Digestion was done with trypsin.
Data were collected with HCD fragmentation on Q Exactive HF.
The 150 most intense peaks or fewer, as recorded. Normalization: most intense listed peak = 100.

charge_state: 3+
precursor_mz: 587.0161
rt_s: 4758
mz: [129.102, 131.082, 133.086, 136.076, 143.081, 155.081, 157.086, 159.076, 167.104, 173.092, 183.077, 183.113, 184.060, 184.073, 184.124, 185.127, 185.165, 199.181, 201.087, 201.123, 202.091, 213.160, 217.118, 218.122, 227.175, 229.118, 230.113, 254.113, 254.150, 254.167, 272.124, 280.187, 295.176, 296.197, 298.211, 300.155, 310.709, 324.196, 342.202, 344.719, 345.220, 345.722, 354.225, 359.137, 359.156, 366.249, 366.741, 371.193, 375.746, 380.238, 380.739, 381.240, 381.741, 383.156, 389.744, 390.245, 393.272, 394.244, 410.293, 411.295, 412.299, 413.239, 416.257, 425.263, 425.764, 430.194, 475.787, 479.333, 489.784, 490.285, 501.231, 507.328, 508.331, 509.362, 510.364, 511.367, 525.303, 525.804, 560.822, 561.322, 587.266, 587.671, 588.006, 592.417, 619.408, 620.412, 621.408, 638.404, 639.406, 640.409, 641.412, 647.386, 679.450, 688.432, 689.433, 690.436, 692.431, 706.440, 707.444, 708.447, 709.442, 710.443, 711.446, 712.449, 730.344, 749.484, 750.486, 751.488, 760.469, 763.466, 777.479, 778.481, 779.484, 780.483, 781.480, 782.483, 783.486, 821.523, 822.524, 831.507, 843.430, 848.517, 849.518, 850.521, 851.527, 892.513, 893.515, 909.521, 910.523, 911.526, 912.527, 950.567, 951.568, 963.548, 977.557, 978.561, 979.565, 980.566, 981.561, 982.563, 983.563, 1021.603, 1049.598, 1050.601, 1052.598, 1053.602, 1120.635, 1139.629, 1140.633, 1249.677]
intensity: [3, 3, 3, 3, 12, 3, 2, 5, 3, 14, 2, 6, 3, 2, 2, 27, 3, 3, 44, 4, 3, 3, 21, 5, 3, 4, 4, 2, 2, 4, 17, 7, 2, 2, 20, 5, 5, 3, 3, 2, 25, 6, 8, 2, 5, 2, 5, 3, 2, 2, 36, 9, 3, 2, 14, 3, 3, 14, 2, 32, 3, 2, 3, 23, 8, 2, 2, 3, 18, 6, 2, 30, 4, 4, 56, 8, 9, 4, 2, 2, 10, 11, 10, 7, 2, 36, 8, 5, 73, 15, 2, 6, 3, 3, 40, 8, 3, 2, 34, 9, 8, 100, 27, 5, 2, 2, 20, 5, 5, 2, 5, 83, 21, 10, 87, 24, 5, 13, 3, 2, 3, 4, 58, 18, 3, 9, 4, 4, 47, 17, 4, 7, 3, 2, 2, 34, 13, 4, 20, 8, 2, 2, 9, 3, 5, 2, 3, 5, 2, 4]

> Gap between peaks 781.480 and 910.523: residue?
The gap equals 129.043 and corresponds to glutamate (E), which has a residue mass of 129.043.

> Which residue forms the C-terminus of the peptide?
Arginine, R.

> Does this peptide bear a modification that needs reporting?
Yes. Modification list: a heavy SILAC label on R1 and a heavy SILAC label on R16.

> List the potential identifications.
R(+10.01)QVLLSAAEAAEVILR(+10.01)
Chance of being right: 99%
Could also be: none close

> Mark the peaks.
185.127 is y(1), 298.211 is y(2), 411.295 is y(3), 510.364 is y(4), 639.406 is y(5), 710.443 is y(6), 781.480 is y(7), 910.523 is y(8), 981.561 is y(9), 1052.598 is y(10), 1139.629 is y(11), 295.176 is b(2), 394.244 is b(3), 507.328 is b(4), 254.167 is b(4)++, 620.412 is b(5), 310.709 is b(5)++, 707.444 is b(6), 354.225 is b(6)++, 778.481 is b(7), 389.744 is b(7)++, 849.518 is b(8), 425.263 is b(8)++, 978.561 is b(9), 489.784 is b(9)++, 1049.598 is b(10), 525.303 is b(10)++, 1120.635 is b(11), 560.822 is b(11)++, 1249.677 is b(12), 692.431 is y(6)-H2O, 763.466 is y(7)-H2O, 892.513 is y(8)-H2O, 963.548 is y(9)-H2O, 689.433 is b(6)-H2O, 345.220 is b(6)-H2O++, 760.469 is b(7)-H2O, 380.739 is b(7)-H2O++, 831.507 is b(8)-H2O, 416.257 is b(8)-H2O++, 366.249 is a(3), 479.333 is a(4), 592.417 is a(5), 679.450 is a(6), 750.486 is a(7), 821.523 is a(8), 950.567 is a(9), 1021.603 is a(10), 131.082 is SA-CO internal, 143.081 is AA internal, 159.076 is SA internal, 173.092 is AE-CO internal, 183.077 is AE-H2O internal, 183.113 is LS-H2O internal, 185.165 is VL-CO internal, 199.181 is LL-CO internal, 201.087 is AE internal, 201.123 is LS internal, 213.160 is VL internal, 227.175 is LL internal, 229.118 is EV internal, 230.113 is SAA internal, 254.113 is AAE-H2O internal, 272.124 is AAE internal, 300.155 is AEV internal, 342.202 is EVI internal, 359.156 is SAAE internal, 371.193 is AAEV internal, 413.239 is AEVI internal, 202.091 is AE internal iso1, 345.722 is b(6)-H2O++ iso1, 381.240 is b(7)-H2O++ iso1, 381.741 is b(7)-H2O++ iso2, 390.245 is b(7)++ iso1, 412.299 is y(3) iso1, 425.764 is b(8)++ iso1, 490.285 is b(9)++ iso1, 508.331 is b(4) iso1, 511.367 is y(4) iso1, 525.804 is b(10)++ iso1, 561.322 is b(11)++ iso1, 640.409 is y(5) iso1, 641.412 is y(5) iso2, 690.436 is b(6)-H2O iso1, 708.447 is b(6) iso1, 711.446 is y(6) iso1, 712.449 is y(6) iso2, 751.488 is a(7) iso1, 779.484 is b(7) iso1, 780.483 is b(7) iso2, 782.483 is y(7) iso1, 783.486 is y(7) iso2, 822.524 is a(8) iso1, 850.521 is b(8) iso1, 851.527 is b(8) iso2, 893.515 is y(8)-H2O iso1, 911.526 is y(8) iso1, 912.527 is y(8) iso2, 951.568 is a(9) iso1, 979.565 is b(9) iso1, 980.566 is b(9) iso2, 982.563 is y(9) iso1, 983.563 is y(9) iso2, 1050.601 is b(10) iso1, 1053.602 is y(10) iso1, 1140.633 is y(11) iso1

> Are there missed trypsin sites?
No site was missed.

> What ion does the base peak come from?
The peak at m/z 710.443 belongs to y(6), i.e. the last 6 residues (AEVILR), charge 1+.